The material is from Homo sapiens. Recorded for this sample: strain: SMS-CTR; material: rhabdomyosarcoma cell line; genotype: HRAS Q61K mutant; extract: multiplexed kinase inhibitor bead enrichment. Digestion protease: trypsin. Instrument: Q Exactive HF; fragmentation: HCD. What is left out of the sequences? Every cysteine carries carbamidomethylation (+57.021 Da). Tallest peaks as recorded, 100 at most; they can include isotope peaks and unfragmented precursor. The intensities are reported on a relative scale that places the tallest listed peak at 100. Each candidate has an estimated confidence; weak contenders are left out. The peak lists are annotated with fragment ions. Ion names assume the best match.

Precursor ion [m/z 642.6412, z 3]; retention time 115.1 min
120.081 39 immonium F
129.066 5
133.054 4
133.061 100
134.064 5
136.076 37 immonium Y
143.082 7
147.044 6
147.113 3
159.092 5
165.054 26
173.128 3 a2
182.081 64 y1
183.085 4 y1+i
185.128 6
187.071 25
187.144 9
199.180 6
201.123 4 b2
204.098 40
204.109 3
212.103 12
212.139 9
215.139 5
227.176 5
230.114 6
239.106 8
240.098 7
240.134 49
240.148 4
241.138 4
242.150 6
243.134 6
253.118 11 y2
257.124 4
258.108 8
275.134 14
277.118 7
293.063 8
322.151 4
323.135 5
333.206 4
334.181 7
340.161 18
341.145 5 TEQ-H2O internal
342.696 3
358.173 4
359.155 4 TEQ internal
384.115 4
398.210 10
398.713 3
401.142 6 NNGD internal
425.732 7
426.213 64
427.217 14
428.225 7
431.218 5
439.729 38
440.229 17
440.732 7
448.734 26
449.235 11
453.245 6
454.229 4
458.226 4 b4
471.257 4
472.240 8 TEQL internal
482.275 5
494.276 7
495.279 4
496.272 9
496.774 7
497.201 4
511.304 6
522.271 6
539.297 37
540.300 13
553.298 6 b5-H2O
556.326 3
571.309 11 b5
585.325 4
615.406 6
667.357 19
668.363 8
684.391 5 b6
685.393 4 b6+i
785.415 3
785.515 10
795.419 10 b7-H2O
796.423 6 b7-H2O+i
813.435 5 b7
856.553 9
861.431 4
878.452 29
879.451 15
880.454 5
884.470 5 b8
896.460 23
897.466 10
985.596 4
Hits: {"VTEQLIEAINNGDFEAY": "high, 90%"}
Chemical formula: C85H128N20O31 | Monoisotopic mass: 1924.9054 Da | Error: -1.9 ppm | Cleavages seen: 8 of 16 | From protein: Calcium/calmodulin-dependent protein kinase type II subunit delta (CAMK2D, Q13557) | Residues: 353-369 | Species: Homo sapiens | Measured neutral mass: 1924.902 Da | Termini: one end was not made by the enzyme | Order taken from the database: V1-T2, E3-Q4, I9-E15